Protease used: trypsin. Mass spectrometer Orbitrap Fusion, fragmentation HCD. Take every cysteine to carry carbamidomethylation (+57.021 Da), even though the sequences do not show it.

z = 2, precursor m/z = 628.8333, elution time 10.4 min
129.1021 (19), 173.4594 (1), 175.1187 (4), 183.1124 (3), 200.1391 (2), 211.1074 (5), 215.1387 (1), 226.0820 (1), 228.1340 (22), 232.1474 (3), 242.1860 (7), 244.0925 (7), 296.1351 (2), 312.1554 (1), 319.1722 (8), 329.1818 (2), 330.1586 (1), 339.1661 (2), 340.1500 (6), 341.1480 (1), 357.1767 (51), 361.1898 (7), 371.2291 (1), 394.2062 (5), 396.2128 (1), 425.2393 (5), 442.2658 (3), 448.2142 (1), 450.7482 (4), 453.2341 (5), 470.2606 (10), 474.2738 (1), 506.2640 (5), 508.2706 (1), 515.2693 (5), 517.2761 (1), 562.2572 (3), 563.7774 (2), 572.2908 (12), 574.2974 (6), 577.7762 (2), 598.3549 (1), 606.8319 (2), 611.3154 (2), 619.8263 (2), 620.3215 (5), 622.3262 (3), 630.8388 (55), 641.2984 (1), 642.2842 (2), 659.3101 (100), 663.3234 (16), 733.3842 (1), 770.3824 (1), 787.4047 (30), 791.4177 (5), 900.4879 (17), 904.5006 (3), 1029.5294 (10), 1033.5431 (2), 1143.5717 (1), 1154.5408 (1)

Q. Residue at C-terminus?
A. Arginine, symbol R.

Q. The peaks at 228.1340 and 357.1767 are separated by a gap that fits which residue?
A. For a gap of 129.0427, the match is glutamate (E), with residue mass 129.0426.

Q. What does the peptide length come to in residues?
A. Residue count: 11.

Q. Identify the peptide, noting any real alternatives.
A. LNELKPNEGSR (near certain)

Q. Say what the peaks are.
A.
- y6, 659.3101
- b3, 357.1767
- y7, 787.4047
- b2, 228.1340
- y8, 900.4879
- y10++, 572.2908
- y9, 1029.5294
- b4, 470.2606
- y3, 319.1722
- int(LK), 242.1860
- int(NE), 244.0925
- b3-NH3, 340.1500
- y9-H2O++, 506.2640
- y7++, 394.2062
- parent-NH3++, 620.3215
- b2-NH3, 211.1074
- y9++, 515.2693
- b4-NH3, 453.2341
- y1, 175.1187
- y8++, 450.7482
- a4, 442.2658
- y5, 562.2572
- a2, 200.1391
- a3, 329.1818
- parent-H2O++, 619.8263
- y6-NH3, 642.2842
- y10-NH3++, 563.7774
- b3-H2O, 339.1661
- int(NE-H2O), 226.0820
- y6++, 330.1586
- y7-NH3, 770.3824
- int(ELK), 371.2291
- y4, 448.2142
- int(PNE), 341.1480
- b5, 598.3549
- y6-H2O, 641.2984
- y10, 1143.5717

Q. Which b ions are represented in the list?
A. b2, b3, b4 and b5.